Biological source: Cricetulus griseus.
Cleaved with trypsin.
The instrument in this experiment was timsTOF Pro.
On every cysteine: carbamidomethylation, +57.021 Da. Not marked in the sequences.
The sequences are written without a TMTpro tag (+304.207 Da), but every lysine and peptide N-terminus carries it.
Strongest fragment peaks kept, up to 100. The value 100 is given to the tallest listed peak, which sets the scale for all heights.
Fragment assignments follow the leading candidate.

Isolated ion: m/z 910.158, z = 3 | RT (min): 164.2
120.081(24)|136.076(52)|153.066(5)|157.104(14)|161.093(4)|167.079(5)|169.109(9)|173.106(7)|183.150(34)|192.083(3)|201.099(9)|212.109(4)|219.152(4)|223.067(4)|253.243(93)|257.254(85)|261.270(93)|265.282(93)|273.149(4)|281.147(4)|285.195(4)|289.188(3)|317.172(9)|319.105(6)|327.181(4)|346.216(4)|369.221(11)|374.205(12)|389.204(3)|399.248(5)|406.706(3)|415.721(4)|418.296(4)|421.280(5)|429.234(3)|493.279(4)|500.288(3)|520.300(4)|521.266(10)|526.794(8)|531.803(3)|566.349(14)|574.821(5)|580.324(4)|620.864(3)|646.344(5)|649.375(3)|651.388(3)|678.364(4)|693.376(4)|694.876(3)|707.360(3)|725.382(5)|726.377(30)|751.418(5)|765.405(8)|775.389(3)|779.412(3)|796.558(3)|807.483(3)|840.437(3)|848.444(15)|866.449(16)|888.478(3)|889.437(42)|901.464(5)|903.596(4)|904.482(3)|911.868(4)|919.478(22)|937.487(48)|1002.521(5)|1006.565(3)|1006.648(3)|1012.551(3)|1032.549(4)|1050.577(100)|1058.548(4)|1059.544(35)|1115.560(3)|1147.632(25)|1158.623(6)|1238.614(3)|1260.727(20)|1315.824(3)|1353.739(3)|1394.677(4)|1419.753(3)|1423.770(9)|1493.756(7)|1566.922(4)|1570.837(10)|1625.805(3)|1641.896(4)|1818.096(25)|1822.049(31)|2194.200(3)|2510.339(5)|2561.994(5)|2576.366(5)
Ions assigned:
566.349 y2
726.377 y3
889.437 y4
1002.521 y5
1059.544 y6
1158.623 y7
520.300 b2
765.405 b5
866.449 b6
937.487 b7
1050.577 b8
1147.632 b9
1423.770 b11
1570.837 b12
521.266 y6-18^2+
646.344 b4-18
848.444 b6-18
919.478 b7-18
1032.549 b8-18
904.482 parent-17^3+
374.205 int PLY
120.081 imm. F
136.076 imm. Y
Leading candidate: QSGSTTALPLYFVGLYCDK - almost certain
Modifications: only the fixed ones; Calculated monoisotopic mass: 2727.4439 Da; Cleavages seen: 13 of 18; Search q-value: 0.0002; Precursor neutral mass: 2727.452 Da